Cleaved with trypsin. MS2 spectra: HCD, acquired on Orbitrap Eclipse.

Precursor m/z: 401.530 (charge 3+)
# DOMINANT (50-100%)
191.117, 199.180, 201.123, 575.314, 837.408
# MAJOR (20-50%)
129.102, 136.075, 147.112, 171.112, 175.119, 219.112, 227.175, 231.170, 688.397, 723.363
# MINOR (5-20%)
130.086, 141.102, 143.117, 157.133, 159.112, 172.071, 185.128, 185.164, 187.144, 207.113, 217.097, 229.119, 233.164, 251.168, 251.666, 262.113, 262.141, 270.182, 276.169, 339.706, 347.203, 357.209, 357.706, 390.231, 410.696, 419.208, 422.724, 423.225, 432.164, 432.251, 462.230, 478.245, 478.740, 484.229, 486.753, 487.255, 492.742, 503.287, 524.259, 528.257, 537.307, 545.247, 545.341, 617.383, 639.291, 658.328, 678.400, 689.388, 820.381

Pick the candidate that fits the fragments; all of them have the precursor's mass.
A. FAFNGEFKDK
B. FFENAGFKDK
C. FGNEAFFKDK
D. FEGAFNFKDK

Answer: A

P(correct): 0.99
Peak annotations: y_1-H2O (129.102), y_1-NH3 (130.086), y_1 (147.112), a_2 (191.117), b_2 (219.112), y_2 (262.141), y_3 (390.231), y_7-NH3++ (410.696), y_7++ (419.208), b_8-H2O++ (462.230), y_8-NH3++ (484.229), y_8++ (492.742), y_9++ (528.257), y_4 (537.307), y_6 (723.363), y_7-NH3 (820.381), y_7 (837.408)